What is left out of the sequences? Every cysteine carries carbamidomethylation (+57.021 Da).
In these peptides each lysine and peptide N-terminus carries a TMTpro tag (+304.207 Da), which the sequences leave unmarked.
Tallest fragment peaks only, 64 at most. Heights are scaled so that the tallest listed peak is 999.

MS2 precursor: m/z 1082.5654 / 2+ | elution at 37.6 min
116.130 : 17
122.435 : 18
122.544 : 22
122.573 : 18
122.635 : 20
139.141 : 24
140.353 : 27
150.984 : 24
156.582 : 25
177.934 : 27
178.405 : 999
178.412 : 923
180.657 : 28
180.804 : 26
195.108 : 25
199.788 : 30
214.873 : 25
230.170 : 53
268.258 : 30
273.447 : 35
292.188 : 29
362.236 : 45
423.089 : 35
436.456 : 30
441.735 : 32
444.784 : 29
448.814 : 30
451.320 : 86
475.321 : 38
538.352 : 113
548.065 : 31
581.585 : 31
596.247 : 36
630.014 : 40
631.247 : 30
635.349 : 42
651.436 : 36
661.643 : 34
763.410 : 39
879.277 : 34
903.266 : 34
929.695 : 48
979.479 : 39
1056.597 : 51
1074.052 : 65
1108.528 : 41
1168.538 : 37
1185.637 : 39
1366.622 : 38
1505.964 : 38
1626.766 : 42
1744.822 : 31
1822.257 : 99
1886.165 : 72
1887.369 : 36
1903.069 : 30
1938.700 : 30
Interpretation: GICQSEENGSFLSK
Est. probability: 99%
Modifications: only the fixed ones | Formula: C80[13C]14H152N20[15N]4O31S | Precursor mass error: +1.6 ppm | Cleavages seen: 10 of 13 | Order taken from the database: S5-E6, N8-S10
Annotation:
- 451.320: y1+
- 538.352: y2+
- 651.436: y3+
- 1056.597: y7+
- 1185.637: y8+
- 362.236: b1+
- 475.321: b2+
- 635.349: b3+
- 763.410: b4+
- 979.479: b6+
- 1108.528: b7+
- 1366.622: b10+
- 1626.766: b12+
- 1074.052: parent-NH3++

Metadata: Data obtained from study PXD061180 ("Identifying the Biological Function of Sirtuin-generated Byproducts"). The analysed material came from Homo sapiens. Experimental condition: strain: HCT116; material: cell lysate; extract: soluble fraction after 48-58 °C heat gradient; multiplexed treatments: water control, O-acetyl-ADP-ribose, ADP-ribose, nicotinamide, NAD, AMP (1 mM each). Peptides were generated by digestion with trypsin. Note that the data were acquired on Orbitrap Fusion Lumos with HCD fragmentation.